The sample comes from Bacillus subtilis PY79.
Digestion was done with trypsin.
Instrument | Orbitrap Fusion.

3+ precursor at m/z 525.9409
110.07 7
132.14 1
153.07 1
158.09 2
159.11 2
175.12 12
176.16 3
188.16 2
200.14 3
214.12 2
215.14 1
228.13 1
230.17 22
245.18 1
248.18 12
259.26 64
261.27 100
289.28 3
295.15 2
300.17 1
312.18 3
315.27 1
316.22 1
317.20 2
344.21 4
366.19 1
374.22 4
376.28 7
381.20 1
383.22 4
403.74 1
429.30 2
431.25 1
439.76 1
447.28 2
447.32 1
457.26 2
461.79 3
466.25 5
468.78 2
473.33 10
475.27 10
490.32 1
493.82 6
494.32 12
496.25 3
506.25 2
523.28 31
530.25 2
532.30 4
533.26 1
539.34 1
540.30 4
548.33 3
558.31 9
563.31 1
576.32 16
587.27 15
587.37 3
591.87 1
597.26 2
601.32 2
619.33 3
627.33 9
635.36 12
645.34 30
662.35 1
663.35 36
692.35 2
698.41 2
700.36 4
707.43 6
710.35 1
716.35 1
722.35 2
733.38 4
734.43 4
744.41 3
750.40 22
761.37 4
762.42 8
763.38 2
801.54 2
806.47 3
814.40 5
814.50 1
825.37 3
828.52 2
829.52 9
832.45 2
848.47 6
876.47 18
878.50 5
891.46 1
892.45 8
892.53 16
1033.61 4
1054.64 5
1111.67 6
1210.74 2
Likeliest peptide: [+229.1629]-SGTTSVNIGM[+15.9949]AHR
Est. probability: 99%
Other candidates: nothing close
Modifications: a TMT 6/10/11-plex tag on the N-terminus and oxidation on M10; Elemental formula: C61[13C]4H111N20[15N]O22S; Precursor mass error: -1.8 ppm; Share of listed intensity explained: 44%; Cleavages seen: 12 of 12; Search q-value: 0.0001; Protein match: 2-oxoglutarate dehydrogenase E1 component (odhA, P23129); Measured neutral mass: 1574.801 Da; Residues the ladder does not order: none
Fragment ions: {"imm. H": 110.07, "y_1-NH3": 158.09, "y_1": 175.12, "intact tag": 230.17, "y_2-NH3": 295.15, "y_2": 312.18, "b_1": 317.20, "y_3-NH3": 366.19, "b_2": 374.22, "y_3": 383.22, "a_3": 447.28, "b_3-H2O": 457.26, "y_4-CH4SO": 466.25, "b_3": 475.27, "y_5-CH4SO": 523.28, "y_4": 530.25, "a_4": 548.33, "b_4-H2O": 558.31, "b_4": 576.32, "y_5": 587.27, "a_5": 635.36, "b_5-H2O": 645.34, "b_5": 663.35, "b_12-H2O(2+)": 692.35, "y_6": 700.36, "a_6": 734.43, "b_6-H2O": 744.41, "y_7-CH4SO": 750.40, "b_6": 762.42, "y_7": 814.40, "a_7": 848.47, "b_7": 876.47}